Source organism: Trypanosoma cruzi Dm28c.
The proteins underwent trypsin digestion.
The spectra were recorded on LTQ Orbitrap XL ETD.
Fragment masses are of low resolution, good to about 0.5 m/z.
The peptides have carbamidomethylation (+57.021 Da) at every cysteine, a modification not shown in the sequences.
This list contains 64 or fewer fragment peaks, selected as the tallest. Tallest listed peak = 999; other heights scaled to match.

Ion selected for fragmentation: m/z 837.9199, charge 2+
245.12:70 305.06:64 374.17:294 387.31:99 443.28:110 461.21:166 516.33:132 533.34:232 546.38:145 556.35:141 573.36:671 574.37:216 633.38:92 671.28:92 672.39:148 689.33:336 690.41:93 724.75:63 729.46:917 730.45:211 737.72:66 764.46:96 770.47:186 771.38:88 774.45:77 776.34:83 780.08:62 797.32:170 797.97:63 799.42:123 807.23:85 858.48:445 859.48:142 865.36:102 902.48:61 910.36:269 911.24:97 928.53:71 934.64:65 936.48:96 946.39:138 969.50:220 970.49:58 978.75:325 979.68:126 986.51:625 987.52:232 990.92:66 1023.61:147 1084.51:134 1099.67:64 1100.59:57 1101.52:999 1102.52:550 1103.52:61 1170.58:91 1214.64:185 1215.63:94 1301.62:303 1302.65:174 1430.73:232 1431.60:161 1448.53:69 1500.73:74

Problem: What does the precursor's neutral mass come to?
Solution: Mass (neutral) 1673.825 Da, computed as (m/z − 1.00728) × 2.

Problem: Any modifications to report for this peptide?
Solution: None to report.

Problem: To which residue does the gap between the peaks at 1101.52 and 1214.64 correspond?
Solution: Between the peaks lies a gap of 113.12, matching leucine or isoleucine (L/I), for which the residue mass is 113.08.

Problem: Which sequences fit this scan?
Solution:
* PFESIDQEGVGELVR (99%)

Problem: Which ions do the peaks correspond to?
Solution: 245.12 -> b2; 374.17 -> b3; 387.31 -> y3; 443.28 -> b4-18; 461.21 -> b4; 516.33 -> y4; 546.38 -> a5; 556.35 -> y5-17 or b5-18; 573.36 -> y5; 671.28 -> b6-18; 672.39 -> y6; 689.33 -> b6; 690.41 -> b6 13C; 729.46 -> y7; 730.45 -> y7 13C; 799.42 -> b7-18; 858.48 -> y8; 859.48 -> y8 13C; 928.53 -> b8-18; 946.39 -> b8; 969.50 -> y9-17; 970.49 -> y9-17 13C; 986.51 -> y9; 987.52 -> y9 13C; 1084.51 -> b10-18 or y10-17; 1101.52 -> y10; 1214.64 -> y11; 1215.63 -> y11 13C; 1301.62 -> y12; 1302.65 -> y12 13C; 1430.73 -> y13; 1431.60 -> y13 13C; 1500.73 -> b14